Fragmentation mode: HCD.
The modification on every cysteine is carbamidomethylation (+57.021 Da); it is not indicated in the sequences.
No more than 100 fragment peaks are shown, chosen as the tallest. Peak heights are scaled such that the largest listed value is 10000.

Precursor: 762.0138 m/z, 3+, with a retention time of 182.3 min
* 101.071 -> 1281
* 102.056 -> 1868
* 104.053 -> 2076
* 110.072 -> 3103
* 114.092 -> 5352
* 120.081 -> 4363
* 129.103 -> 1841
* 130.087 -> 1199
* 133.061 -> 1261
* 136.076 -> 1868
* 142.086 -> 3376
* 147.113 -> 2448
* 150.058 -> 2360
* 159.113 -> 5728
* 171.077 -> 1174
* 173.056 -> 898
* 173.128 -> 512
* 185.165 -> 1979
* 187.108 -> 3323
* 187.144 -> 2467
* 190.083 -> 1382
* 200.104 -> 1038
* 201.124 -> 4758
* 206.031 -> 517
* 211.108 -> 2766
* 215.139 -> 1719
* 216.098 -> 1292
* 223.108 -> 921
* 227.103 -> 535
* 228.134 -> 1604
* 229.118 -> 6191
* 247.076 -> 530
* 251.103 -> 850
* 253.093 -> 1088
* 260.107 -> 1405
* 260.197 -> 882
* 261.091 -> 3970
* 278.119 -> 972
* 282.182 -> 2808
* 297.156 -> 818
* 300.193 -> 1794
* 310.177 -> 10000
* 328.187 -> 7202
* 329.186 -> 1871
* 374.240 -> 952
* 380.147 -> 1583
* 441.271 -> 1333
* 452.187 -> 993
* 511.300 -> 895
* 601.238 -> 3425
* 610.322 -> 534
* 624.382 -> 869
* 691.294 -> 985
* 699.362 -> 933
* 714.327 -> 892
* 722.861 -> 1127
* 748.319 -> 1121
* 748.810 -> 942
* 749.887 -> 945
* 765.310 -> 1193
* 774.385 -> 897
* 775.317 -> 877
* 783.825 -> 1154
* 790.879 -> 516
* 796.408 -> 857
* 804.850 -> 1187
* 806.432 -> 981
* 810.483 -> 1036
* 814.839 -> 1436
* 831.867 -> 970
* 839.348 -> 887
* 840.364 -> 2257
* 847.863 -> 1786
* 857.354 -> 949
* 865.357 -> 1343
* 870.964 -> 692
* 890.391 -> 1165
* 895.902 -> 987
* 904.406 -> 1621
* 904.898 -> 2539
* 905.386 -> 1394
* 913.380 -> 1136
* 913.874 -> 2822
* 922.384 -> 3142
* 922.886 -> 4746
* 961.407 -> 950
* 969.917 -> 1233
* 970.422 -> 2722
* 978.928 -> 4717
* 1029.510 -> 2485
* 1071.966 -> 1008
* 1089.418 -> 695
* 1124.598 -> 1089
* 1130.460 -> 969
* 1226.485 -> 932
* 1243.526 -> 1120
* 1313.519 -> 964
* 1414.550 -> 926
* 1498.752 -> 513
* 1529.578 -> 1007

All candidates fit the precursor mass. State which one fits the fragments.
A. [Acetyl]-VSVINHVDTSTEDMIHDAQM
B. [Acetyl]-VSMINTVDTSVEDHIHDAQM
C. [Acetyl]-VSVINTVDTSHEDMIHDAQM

[Acetyl]-VSVINTVDTSHEDMIHDAQM (C).

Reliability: 99%
Peak assignments:
| m/z | ion |
|---|---|
| 310.177 | b3-H2O |
| 328.187 | b3 |
| 229.118 | b2 |
| 159.113 | internal SV-CO |
| 114.092 | a1 |
| 201.124 | a2 |
| 922.886 | y16^2 M+1 |
| 978.928 | y17^2 |
| 261.091 | y2-NH3 |
| 601.238 | y5 |
| 142.086 | b1 |
| 187.108 | internal SV |
| 922.384 | y16^2 |
| 110.072 | imm(H) |
| 913.874 | y16-NH3^2 |
| 211.108 | b2-H2O |
| 970.422 | y17-NH3^2 |
| 150.058 | y1 |
| 104.053 | imm(M) |
| 102.056 | imm(E) |
| 300.193 | a3 |
| 228.134 | internal IN |
| 814.839 | y14^2 |
| 260.107 | y2-H2O |
| 865.357 | y15^2 |
| 441.271 | b4 |
| 216.098 | internal NT |
| 101.071 | imm(Q) |
| 969.917 | y17-H2O^2 |
| 765.310 | y13^2 |
| 913.380 | y16-H2O^2 |
| 253.093 | internal HD |
| 200.104 | internal AQ |
| 1071.966 | y19^2 |
| 1529.578 | y13 |
| 452.187 | internal HDAQ |
| 278.119 | y2 |
| 1313.519 | y11 |
| 1226.485 | y10 |
| 1414.550 | y12 |
| 714.327 | y6 |
| 1089.418 | y9 |
| 247.076 | internal DM |